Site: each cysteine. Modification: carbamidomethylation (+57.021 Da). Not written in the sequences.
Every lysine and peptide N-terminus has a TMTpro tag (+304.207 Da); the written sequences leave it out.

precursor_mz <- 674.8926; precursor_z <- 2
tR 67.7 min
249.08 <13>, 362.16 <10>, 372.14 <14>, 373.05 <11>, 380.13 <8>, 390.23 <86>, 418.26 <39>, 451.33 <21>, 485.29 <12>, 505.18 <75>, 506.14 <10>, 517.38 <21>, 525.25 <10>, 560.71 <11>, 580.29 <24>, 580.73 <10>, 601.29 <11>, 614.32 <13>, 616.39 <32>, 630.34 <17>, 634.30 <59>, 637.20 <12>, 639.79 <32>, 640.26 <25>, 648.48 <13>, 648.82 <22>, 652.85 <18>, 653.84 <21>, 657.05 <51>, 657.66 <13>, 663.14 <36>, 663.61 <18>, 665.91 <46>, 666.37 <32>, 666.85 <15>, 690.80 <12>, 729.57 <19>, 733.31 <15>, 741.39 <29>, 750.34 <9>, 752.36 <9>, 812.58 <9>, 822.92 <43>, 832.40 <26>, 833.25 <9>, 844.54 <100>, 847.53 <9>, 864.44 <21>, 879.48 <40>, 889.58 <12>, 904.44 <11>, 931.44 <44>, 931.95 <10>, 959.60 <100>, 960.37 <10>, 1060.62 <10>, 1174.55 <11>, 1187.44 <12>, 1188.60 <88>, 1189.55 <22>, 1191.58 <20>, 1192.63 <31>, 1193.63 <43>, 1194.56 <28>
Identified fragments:
mz,ion
390.23,y3+ +TNR
505.18,y4+ +D
733.31,y6+ +ID
832.40,y7+ +V
931.44,y8+ +V
418.26,b1+ +L
517.38,b2+ +V
616.39,b3+ +V
729.57,b4+ +I
844.54,b5+ +D
959.60,b6+ +D
1060.62,b7+ +T
1174.55,b8+ +N
372.14,y3-H2O+
665.91,parent-H2O++
506.14,y4+ 13C
833.25,y7+ 13C
Call: LVVIDDTNR
Match confidence: high, 99%
Could also be: nothing close
Modifications: only the fixed ones; Elemental formula: C52[13C]7H102N14[15N]2O19; Monoisotopic mass: 1347.7683 Da; Bond coverage: 8 of 8; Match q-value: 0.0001; Source protein: Acetoin dehydrogenase E1 component beta-subunit (KY5_0305, A0A291Q1C3); Protein positions: 254-262; Observed mass: 1347.771 Da

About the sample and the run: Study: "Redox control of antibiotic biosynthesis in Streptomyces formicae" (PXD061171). Sampled organism(s): Streptomyces formicae. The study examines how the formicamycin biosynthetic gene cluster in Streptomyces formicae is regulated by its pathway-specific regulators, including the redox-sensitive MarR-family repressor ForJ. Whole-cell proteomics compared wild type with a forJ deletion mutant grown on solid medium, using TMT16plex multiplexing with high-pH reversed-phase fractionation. The sample: material: whole-cell biomass; medium: SFM agar; time: 5 days growth. Digestion: trypsin. Acquired on Orbitrap Eclipse with CID. Fragment masses are of low resolution, good to about 0.5 m/z.